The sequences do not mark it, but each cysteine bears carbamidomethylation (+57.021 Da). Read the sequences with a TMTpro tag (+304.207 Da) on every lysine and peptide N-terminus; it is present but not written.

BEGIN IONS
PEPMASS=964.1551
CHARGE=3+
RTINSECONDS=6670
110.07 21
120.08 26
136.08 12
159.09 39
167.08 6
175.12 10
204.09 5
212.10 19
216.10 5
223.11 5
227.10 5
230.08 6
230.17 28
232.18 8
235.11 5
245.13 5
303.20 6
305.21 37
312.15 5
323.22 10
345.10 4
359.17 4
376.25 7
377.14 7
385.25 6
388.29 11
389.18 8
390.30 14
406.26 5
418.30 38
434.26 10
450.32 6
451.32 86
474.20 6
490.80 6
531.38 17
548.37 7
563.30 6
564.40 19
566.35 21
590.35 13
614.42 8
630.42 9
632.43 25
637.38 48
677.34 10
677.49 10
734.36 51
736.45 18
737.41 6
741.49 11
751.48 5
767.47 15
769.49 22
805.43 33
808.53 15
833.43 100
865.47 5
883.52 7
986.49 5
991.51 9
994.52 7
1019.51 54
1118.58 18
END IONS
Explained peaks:
120.08	F immonium
159.09	W immonium
230.08	internal ND
305.21	tag ion
377.14	internal NFD
406.26	a1
434.26	b1
451.32	y1
563.30	b2
566.35	y2
637.38	y3
677.34	b3
734.36	b4
736.45	y4
805.43	a5
833.43	b5
883.52	y5
991.51	a6
1019.51	b6
1118.58	b7
Suggested sequence: EENGVWVLNDGNFDNFVADK
Confidence: very high
Lower-ranked matches: none found
Modified residues: only the fixed ones | Chemical formula: C117[13C]14H194N28[15N]4O41 | Monoisotopic mass: 2889.4430 Da | Intensity explained: 56% | From protein: Protein disulfide-isomerase A4 (Pdia4, P08003) | Position in protein: 53-72 | Organism: Mus musculus | Observed mass: 2889.443 Da | Stretches of unproven order: L8-N15

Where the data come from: The origin of the sample is Mus musculus. Experimental condition: material: chondrocytes; extract: total protein (unenriched); fraction: 09. The proteins underwent trypsin digestion. These spectra were measured on Orbitrap Fusion Lumos.